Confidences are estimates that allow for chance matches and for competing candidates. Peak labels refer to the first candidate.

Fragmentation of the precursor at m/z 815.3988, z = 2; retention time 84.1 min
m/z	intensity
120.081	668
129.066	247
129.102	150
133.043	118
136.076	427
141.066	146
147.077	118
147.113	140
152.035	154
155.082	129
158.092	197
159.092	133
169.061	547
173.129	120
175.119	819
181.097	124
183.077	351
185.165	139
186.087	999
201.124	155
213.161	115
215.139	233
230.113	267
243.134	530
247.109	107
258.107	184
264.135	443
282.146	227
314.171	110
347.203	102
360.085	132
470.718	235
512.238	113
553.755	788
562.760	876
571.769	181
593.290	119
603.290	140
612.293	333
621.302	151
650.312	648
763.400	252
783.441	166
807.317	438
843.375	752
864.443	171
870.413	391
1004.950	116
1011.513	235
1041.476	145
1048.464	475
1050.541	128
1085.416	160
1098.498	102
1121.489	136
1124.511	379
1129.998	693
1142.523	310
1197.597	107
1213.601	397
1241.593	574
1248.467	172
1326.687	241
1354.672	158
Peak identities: {"147.077": "y2", "843.375": "b7", "470.718": "b8++", "1041.476": "b9", "1142.523": "b10", "571.769": "b10++", "1241.593": "b11", "621.302": "b11++", "1354.672": "b12", "129.066": "y2-H2O", "258.107": "y3-H2O", "512.238": "b9-H2O++", "1124.511": "b10-H2O", "562.760": "b10-H2O++", "612.293": "b11-H2O++", "1213.601": "a11", "1326.687": "a12", "314.171": "internal IEA", "159.092": "imm(W)"}
Plausible peptides:
1) AWRGENEPTTVIEAG (99%)
Modifications: none | Molecular formula: C70H108N20O25 | Calculated monoisotopic mass: 1628.7794 Da | Organism: Caenorhabditis elegans | Precursor neutral mass: 1628.783 Da | Termini: one end was not made by the enzyme | Order taken from the database: A1-E7, A14-G15

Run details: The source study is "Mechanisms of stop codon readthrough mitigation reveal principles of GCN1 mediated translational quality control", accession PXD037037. Species in the dataset: Caenorhabditis elegans and Homo sapiens. The enzyme used for digestion was trypsin. Fragmentation: HCD; instrument: Q Exactive HF.